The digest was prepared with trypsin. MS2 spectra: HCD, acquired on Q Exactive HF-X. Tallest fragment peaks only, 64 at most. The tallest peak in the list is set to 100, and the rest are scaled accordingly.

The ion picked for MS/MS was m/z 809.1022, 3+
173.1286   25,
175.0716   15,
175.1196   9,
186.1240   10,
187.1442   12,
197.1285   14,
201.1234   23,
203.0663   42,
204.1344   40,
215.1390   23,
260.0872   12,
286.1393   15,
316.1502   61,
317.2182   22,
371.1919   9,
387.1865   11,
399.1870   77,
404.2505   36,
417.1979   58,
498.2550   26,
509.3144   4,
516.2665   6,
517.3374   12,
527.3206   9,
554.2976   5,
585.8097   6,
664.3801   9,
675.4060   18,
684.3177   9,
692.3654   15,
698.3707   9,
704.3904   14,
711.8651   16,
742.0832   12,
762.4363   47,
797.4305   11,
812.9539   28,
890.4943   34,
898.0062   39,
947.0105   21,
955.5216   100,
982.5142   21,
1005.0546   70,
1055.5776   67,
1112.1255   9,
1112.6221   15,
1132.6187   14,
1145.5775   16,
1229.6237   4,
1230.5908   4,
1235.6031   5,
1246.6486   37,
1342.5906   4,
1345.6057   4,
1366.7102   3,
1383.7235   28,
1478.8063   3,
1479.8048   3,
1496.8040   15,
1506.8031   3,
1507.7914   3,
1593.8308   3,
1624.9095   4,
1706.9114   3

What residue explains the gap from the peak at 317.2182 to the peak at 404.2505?
The interval measures 87.0323 and matches serine (S), residue mass 87.0320.

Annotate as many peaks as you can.
y_2 (204.13), y_3 (317.22), y_4 (404.25), y_5 (517.34), y_7 (675.41), y_8 (762.44), y_9 (890.49), y_11 (1132.62), y_13 (1383.72), y_13(2+) (692.37), y_14 (1496.80), y_15 (1624.91), y_15(2+) (812.95), y_17(2+) (898.01), y_18(2+) (955.52), y_19(2+) (1005.05), y_20(2+) (1055.58), y_21(2+) (1112.13), b_2 (203.07), b_3 (316.15), b_4 (417.20), b_5 (516.27), b_13(2+) (711.87), y_2-18 (186.12), y_14-18 (1478.81), y_18-17(2+) (947.01), b_4-18 (399.19), b_5-18 (498.26), b_7-18 (684.32), a_2 (175.07), internal-TV-28 (173.13), internal-LT-28 (187.14), internal-LT-18 (197.13), internal-TV (201.12), internal-LT (215.14), internal-VDA (286.14), internal-ELQ (371.19), internal-TVDA (387.19), y_21(2+)+i (1112.62), y_14-18+i (1479.80)

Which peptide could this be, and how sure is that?
SDLTVDAVKLHNELQSGTLSLGK
Certainty: 99%

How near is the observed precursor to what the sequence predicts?
That is an error of -0.5 ppm, since the calculated m/z is 809.1026.